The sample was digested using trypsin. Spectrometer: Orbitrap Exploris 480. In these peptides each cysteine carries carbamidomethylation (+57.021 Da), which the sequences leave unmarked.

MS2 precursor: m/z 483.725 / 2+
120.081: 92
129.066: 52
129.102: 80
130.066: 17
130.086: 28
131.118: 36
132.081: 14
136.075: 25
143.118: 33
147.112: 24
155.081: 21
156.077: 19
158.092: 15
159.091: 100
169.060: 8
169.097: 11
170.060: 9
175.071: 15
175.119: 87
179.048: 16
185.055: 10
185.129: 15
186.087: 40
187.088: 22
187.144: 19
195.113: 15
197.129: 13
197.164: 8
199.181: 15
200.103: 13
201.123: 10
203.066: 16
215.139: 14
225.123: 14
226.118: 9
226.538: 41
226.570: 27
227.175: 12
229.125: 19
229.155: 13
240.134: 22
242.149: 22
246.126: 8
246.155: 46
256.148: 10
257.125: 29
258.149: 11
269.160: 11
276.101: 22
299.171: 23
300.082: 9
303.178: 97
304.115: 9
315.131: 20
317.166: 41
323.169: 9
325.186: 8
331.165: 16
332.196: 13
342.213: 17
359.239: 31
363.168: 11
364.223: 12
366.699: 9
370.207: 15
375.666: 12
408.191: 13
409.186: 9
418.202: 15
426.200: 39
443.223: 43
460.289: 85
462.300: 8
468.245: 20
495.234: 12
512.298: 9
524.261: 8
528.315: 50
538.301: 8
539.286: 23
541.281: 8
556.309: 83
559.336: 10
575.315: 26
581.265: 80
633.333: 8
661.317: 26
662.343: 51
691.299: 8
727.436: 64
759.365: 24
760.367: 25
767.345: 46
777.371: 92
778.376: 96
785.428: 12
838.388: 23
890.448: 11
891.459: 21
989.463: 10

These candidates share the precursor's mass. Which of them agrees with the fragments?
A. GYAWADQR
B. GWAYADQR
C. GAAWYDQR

Answer: C
In terms of matched b and y ions, the counts are 3 for A, 3 for B and 8 for C.

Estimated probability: 99%
Ion assignments: 129.066 b2, 136.075 imm. Y, 158.092 y1-NH3, 159.091 imm. W, 175.119 y1, 200.103 b3, 303.178 y2, 375.666 y5-NH3 2+, 418.202 y3, 581.265 y4, 767.345 y5, 838.388 y6